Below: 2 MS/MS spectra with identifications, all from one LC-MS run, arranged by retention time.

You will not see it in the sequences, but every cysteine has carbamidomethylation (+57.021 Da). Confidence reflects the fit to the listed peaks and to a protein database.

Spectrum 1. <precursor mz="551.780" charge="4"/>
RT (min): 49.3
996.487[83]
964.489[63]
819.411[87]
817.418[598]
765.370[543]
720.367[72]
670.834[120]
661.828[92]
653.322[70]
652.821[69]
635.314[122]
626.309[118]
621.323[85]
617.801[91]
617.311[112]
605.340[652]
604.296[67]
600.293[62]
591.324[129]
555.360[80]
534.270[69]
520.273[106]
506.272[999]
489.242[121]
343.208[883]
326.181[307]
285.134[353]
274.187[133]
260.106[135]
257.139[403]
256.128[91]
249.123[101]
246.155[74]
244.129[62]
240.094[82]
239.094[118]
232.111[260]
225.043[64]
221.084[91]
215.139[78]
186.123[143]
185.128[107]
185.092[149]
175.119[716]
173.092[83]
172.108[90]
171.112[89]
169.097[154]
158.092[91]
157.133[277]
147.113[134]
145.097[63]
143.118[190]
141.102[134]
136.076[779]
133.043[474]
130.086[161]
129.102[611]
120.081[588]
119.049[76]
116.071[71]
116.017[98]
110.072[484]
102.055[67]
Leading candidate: ALNM[Oxidation]HDKGITTAAVCVYPAR (99%)
Observed mass: 2203.091 Da
Residues the ladder does not order: A1-L2, N3-I9, T10-A12
Ion assignments: y1 175.119 | y2 246.155 | y3 343.208 | y3++ 172.108 | y4 506.272 | y5 605.340 | y6 765.370 | b2 185.128 | b9 996.487 | b12++ 635.314 | b13++ 670.834 | b14++ 720.367 | y1-NH3 158.092 | y3-NH3 326.181 | y4-NH3 489.242 | b8-CH4SO 819.411 | b12-H2O++ 626.309 | b13-H2O++ 661.828 | a2 157.133 | internal PA-CO 141.102 | internal GI-CO 143.118 | internal TA-CO 145.097 | internal PA 169.097 | internal GI 171.112 | internal TA 173.092 | internal KG 186.123 | internal IT 215.139 | internal VC-CO 232.111 | internal DK 244.129 | internal VC 260.106 | immonium H 110.072 | immonium C(cam) 133.043 | immonium Y 136.076

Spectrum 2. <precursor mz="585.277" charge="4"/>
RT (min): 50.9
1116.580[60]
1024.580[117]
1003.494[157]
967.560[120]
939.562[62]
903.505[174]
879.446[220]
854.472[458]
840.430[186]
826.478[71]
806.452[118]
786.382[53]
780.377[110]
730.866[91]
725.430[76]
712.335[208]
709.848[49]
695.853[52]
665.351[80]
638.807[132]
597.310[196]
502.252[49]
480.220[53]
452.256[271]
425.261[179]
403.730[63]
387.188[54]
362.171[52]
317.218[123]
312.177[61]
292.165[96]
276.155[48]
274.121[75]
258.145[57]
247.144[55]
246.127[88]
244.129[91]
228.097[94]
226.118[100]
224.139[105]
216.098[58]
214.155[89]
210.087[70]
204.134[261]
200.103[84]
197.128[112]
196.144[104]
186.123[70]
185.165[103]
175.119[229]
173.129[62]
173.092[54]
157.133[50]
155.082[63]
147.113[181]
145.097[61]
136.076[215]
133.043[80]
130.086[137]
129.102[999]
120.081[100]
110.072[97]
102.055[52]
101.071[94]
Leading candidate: GSTAAQM[Oxidation]SQALCLYKDGDIHR (99%)
Observed mass: 2337.079 Da
Residues the ladder does not order: G1-Q9, A10-L11, G17-D18
Ion assignments: y1 175.119 | y2 312.177 | y3 425.261 | y5 597.310 | y6 712.335 | y7 840.430 | y8 1003.494 | y8++ 502.252 | y9 1116.580 | y10++ 638.807 | y12++ 730.866 | y13-NH3++ 786.382 | b3-H2O 228.097 | internal TAA-H2O 226.118 | internal TAA 244.129 | immonium Q 101.071 | immonium H 110.072 | immonium C(cam) 133.043 | immonium Y 136.076

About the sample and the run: The sample derives from Homo sapiens. Cells fractionated into secreted, cytoplasmic and nuclear fractions; proteins digested for bottom-up data-dependent LC-MS/MS on a Q Exactive Orbitrap; MaxQuant label-free quantification. Sample details: material: primary fibroblasts; treatment: untreated control; extract: cytoplasmic fraction; method: LC-MS/MS data-dependent, Q Exactive, label-free. Proteins were proteolysed with trypsin. Fragmentation was done with HCD.